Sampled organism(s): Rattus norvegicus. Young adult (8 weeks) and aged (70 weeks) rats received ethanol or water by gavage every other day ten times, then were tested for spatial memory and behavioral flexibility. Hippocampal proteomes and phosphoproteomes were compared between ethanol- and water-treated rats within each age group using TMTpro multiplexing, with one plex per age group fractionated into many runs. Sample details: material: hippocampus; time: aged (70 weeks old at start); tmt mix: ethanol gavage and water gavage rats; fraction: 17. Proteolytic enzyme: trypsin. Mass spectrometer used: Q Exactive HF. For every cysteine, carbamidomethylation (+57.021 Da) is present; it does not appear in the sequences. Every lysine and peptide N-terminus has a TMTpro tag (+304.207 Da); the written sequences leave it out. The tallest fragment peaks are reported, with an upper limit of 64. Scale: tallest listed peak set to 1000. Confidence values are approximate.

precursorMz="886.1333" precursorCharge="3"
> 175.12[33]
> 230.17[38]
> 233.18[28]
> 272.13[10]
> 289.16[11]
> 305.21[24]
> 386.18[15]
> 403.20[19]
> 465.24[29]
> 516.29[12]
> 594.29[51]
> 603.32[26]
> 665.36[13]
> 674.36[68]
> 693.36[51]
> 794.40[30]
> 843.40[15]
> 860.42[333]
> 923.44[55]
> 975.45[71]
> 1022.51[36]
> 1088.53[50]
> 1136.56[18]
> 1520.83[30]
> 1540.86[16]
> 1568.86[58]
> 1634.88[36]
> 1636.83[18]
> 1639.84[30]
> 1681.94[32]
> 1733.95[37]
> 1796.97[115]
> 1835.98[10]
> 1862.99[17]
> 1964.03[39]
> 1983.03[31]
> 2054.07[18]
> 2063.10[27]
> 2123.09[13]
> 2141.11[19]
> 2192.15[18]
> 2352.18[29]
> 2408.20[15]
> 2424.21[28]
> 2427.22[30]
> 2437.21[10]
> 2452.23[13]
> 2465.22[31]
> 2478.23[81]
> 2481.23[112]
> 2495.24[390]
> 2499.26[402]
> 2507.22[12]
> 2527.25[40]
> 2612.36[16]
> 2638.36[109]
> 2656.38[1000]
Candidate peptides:
* CEVTEVNKLDGEASINNR | 99%
Formula: C98[13C]14H188N28[15N]4O39S | Bond coverage: 16 of 17 | Measured neutral mass: 2655.378 Da | Residues whose order the peaks leave open: G11-E12
Peak labels:
y1+ 175.12
y2-NH3+ 272.13
y2+ 289.16
cleaved tag 305.21
y3-NH3+ 386.18
y3+ 403.20
b1+ 465.24
y4+ 516.29
b2+ 594.29
y5+ 603.32
a3+ 665.36
y6+ 674.36
b3+ 693.36
b4+ 794.40
y8-NH3+ 843.40
y8+ 860.42
b5+ 923.44
y9+ 975.45
b6+ 1022.51
y10+ 1088.53
b7+ 1136.56
y11+ 1520.83
a8+ 1540.86
b8+ 1568.86
y12+ 1634.88
b9+ 1681.94
y13+ 1733.95
b10+ 1796.97
b11-H2O+ 1835.98
y14+ 1862.99
y15+ 1964.03
b12+ 1983.03
b13+ 2054.07
y16+ 2063.10
b14-H2O+ 2123.09
b14+ 2141.11
y17+ 2192.15
prec+ 2656.38